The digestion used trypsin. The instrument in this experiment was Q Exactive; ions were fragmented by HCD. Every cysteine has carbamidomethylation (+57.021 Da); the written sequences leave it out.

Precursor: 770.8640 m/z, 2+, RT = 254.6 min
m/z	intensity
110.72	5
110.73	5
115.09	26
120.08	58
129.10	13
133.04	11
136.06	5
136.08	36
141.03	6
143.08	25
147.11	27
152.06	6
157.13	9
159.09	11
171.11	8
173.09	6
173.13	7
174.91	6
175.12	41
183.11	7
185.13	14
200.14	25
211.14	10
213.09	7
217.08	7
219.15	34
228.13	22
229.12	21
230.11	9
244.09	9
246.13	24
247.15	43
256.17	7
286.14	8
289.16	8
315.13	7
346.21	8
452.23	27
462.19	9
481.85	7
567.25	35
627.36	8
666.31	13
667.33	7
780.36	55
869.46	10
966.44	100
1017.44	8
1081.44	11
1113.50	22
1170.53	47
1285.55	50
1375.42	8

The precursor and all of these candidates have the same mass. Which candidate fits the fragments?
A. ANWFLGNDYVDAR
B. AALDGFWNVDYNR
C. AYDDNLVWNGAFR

Choose B, AALDGFWNVDYNR.

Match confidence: 0.99
Peak annotations: 175.12 is y1+, 289.16 is y2+, 452.23 is y3+, 567.25 is y4+, 666.31 is y5+, 780.36 is y6+, 966.44 is y7+, 1113.50 is y8+, 1170.53 is y9+, 1285.55 is y10+, 143.08 is b2+, 256.17 is b3+, 115.09 is a2+, 157.13 is int(AL-CO), 185.13 is int(AL), 229.12 is int(LD), 286.14 is int(LDG), 120.08 is imm. F, 136.08 is imm. Y, 159.09 is imm. W